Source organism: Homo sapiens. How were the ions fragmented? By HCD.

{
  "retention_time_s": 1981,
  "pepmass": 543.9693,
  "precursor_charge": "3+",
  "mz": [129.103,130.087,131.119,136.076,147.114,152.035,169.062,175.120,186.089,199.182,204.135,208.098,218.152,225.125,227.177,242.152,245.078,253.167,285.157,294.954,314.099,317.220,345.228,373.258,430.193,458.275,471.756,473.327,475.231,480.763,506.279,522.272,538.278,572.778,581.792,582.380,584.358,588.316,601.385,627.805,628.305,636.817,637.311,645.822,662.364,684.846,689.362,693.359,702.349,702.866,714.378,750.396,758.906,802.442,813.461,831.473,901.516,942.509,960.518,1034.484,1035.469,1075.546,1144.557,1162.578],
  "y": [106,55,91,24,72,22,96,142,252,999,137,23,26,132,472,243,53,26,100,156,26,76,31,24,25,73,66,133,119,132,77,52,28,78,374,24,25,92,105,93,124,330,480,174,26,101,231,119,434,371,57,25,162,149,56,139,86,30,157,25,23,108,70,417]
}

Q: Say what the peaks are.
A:
  199.182 a2
  637.311 y11-NH3^2
  227.177 b2
  1162.578 y10
  581.792 y10^2
  636.817 y11-H2O^2
  242.152 int(IQ)
  645.822 y11^2
  758.906 y13^2
  960.518 y8
  831.473 y7
  473.327 y4
  480.763 y8^2
  693.359 y12-H2O^2
  1075.546 y9
  601.385 y5
  317.220 y3
  1144.557 y10-H2O
  471.756 y8-H2O^2
  813.461 y7-H2O
  245.078 int(DE)
  942.509 y8-H2O
  538.278 y9^2
  750.396 y13-NH3^2
  584.358 y5-NH3

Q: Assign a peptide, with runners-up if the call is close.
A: ILIQSDEETQRAKV
Confidence: near certain